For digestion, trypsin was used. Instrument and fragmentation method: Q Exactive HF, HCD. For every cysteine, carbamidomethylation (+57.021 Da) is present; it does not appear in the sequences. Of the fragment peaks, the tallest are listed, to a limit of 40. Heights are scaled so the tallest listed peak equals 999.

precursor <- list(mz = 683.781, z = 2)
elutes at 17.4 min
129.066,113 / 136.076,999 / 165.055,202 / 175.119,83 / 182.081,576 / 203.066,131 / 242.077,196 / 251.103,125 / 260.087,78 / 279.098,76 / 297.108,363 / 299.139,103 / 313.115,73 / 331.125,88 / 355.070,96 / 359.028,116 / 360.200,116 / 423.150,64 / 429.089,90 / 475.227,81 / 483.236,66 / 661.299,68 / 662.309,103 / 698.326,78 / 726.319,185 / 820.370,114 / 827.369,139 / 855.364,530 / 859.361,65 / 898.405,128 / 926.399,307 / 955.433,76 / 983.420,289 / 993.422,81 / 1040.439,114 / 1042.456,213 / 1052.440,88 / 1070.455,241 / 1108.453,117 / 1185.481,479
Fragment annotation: y1 +Y = 182.081 | y2 +D = 297.108 | b3 +YYR = 483.236 | b5 +NE = 726.319 | b6 +E = 855.364 | b7 +A = 926.399 | b8 +G = 983.420 | b9 +S = 1070.455 | b10 +D = 1185.481 | y2-H2O = 279.098 | y4-H2O = 423.150 | b9-H2O = 1052.440 | a2 = 299.139 | a5 = 698.326 | a6 = 827.369 | a7 = 898.405 | a8 = 955.433 | a9 = 1042.456 | int AG = 129.066 | int SD = 203.066 | int GSD-H2O = 242.077 | int GSD = 260.087 | int AGSD = 331.125 | immonium Y = 136.076
First choice: YYRNEEAGSDY
Conf.: near certain
Intensity explained: 77%
Bonds covered: 7 of 10
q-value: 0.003
Measured neutral mass: 1365.547 Da
Order not shown by the fragments: Y1-R3, N4-E5